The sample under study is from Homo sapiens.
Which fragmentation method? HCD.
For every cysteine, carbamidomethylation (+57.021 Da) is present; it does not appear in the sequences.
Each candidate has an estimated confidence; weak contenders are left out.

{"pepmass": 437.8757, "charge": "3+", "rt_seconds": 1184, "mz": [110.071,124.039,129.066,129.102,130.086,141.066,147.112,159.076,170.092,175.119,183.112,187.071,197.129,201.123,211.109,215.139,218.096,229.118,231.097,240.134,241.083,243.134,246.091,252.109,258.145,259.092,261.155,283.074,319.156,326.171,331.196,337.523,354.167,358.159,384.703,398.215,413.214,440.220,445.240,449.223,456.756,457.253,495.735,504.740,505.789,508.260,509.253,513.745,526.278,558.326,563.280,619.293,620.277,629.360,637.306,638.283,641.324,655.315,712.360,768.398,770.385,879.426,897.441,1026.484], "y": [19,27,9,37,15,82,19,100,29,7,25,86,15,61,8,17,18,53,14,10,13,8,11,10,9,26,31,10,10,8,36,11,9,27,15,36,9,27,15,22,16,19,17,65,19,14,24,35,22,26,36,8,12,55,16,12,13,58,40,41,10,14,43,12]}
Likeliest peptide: GEVEEIEQHNK
Match confidence: confident
PTMs: none; Formula: C54H86N16O22; Monoisotopic mass: 1310.6103 Da; Matched intensity: 63%; Protein match: Calcium-binding and coiled-coil domain-containing protein 2 (CALCOCO2, Q13137); Residues: 140-150; Organism: Homo sapiens; Measured neutral mass: 1310.605 Da
Annotated peaks: 147.112: y1 +K | 261.155: y2 +N | 398.215: y3 +H | 655.315: y5 +EQ | 768.398: y6 +I | 384.703: y6²⁺ | 897.441: y7 +E | 449.223: y7²⁺ | 1026.484: y8 +E | 513.745: y8²⁺ | 563.280: y9²⁺ +V | 187.071: b2 +GE | 129.102: y1-H2O | 130.086: y1-NH3 | 508.260: y4-H2O | 637.306: y5-H2O | 638.283: y5-NH3 | 319.156: y5-H2O²⁺ | 879.426: y7-H2O | 440.220: y7-H2O²⁺ | 504.740: y8-H2O²⁺ | 619.293: y10-NH3²⁺ | 159.076: a2 | 258.145: a3 | 201.123: int(EV-CO) | 211.109: int(EV-H2O) | 215.139: int(EI-CO) | 229.118: int(EV) | 231.097: int(EE-CO) | 241.083: int(EE-H2O) | 243.134: int(EI) | 252.109: int(HN) | 259.092: int(EE) | 358.159: int(EVE) | 110.071: immonium H